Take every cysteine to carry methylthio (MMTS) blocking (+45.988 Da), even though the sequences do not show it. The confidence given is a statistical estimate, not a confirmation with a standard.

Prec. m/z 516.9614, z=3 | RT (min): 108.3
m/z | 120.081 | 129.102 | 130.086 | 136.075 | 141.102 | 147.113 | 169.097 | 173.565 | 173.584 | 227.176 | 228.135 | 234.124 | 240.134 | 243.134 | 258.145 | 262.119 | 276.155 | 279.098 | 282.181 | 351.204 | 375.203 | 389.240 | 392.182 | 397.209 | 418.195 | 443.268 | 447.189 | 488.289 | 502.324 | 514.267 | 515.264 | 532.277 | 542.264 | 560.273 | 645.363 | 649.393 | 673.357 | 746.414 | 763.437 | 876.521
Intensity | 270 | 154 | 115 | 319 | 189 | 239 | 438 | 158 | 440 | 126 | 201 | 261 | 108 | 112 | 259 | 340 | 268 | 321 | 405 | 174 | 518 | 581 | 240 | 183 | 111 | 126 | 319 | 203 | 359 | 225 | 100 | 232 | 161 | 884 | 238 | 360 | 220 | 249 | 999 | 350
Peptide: YDLPAIINFILEK, probability 99%
Modifications: none | Chemical formula: C75H117N15O20 | Error: +1.6 ppm | Intensity explained: 85% | Organism: Mus musculus | Stretches of unproven order: Y1-D2, P4-A5
Peak annotations: y(1) = 147.11 | y(2) = 276.16 | y(3) = 389.24 | y(4) = 502.32 | y(5) = 649.39 | y(6) = 763.44 | y(7) = 876.52 | b(2) = 279.10 | b(3) = 392.18 | b(5) = 560.27 | b(6) = 673.36 | y(1)-H2O = 129.10 | y(1)-NH3 = 130.09 | y(2)-H2O = 258.15 | y(6)-NH3 = 746.41 | b(5)-H2O = 542.26 | a(5) = 532.28 | a(6) = 645.36 | internal PA-CO = 141.10 | internal PA = 169.10 | internal II = 227.18 | internal IN = 228.14 | internal NF-CO = 234.12 | internal LE = 243.13 | internal NF = 262.12 | internal LPA = 282.18 | internal INF = 375.20 | internal DLPA = 397.21 | internal IINF = 488.29 | imm F = 120.08 | imm Y = 136.08

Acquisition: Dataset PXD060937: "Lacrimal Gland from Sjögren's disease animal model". Organism(s): Mus musculus. The digesting enzyme was trypsin. Acquisition: HCD on Orbitrap Fusion ETD.